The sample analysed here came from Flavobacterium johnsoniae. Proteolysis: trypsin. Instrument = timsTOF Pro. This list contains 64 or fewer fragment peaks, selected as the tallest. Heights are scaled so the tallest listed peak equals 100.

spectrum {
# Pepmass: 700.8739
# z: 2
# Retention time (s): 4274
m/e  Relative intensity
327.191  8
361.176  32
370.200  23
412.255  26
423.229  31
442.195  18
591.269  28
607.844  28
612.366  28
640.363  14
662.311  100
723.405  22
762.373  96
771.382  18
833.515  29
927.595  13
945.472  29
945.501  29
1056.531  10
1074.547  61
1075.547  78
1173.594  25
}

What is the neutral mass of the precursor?
Evaluating 2 × (m/z − 1.00728) gives 1399.733 Da.

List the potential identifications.
NLVEALVATEDAR (very strong)

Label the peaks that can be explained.
  662.311 y6
  1075.547 y10 M+1
  1074.547 y10
  361.176 y3
  945.501 y9
  591.269 y5
  612.366 a6
  1173.594 y11
  640.363 b6
  1056.531 y10-H2O

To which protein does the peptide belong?
Penicillin-binding protein 1A (mrcA, Q8KRN9), residues 92 to 104.

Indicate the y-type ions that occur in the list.
y3, y5, y6, y9, y10 and y11.

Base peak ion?
Ion: y6. m/z: 662.311. Corresponds to the last 6 residues (ATEDAR), charge 1+.